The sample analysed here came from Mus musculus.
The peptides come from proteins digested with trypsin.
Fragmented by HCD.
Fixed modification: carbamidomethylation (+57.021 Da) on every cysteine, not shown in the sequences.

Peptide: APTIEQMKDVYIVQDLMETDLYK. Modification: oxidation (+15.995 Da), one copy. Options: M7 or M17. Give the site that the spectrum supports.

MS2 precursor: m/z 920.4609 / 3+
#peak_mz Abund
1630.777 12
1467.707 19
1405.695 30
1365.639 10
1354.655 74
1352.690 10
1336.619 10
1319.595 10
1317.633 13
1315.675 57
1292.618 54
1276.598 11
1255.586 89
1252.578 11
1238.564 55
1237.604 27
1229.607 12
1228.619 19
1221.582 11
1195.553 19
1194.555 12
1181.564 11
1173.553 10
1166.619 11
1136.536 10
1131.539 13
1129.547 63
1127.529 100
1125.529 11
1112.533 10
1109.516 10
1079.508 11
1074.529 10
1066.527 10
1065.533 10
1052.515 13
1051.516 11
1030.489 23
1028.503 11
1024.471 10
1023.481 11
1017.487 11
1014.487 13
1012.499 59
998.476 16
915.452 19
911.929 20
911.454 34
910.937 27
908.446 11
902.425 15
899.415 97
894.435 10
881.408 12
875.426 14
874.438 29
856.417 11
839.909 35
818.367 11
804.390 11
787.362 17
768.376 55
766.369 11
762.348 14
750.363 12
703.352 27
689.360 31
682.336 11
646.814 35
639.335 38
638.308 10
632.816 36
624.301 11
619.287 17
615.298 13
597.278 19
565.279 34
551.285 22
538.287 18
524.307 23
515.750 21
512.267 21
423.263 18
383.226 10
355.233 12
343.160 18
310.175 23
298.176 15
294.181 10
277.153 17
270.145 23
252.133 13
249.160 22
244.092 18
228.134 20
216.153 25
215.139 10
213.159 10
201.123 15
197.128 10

The modification is located at M7, i.e. APTIEQM(+15.99)KDVYIVQDLMETDLYK. For y7 at 899.415, y9 at 1127.529 and y10 at 1255.586, M7 gives a match and placement on M17 gives none.

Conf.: probable
Labelled peaks:
310.175: y2
423.263: y3
538.287: y4
639.335: y5
768.376: y6
899.415: y7
1012.499: y8
1127.529: y9
1255.586: y10
1354.655: y11
1630.777: y13
270.145: b3
383.226: b4
512.267: b5
787.362: b7
915.452: b8
1030.489: b9
515.750: b9^2
1129.547: b10
565.279: b10^2
1292.618: b11
646.814: b11^2
1405.695: b12
703.352: b12^2
874.438: b15^2
750.363: y6-18
881.408: y7-18
1109.516: y9-18
1238.564: y10-17
619.287: y10-18^2
1051.516: y17-18^2
252.133: b3-18
1112.533: b10-17
1228.619: b11-64
638.308: b11-17^2
1052.515: b18-17^2
355.233: a4
197.128: internal TI-18
213.159: internal IV
215.139: internal TI
228.134: internal VQ
244.092: internal QD
249.160: internal YI-28
277.153: internal YI
343.160: internal VQD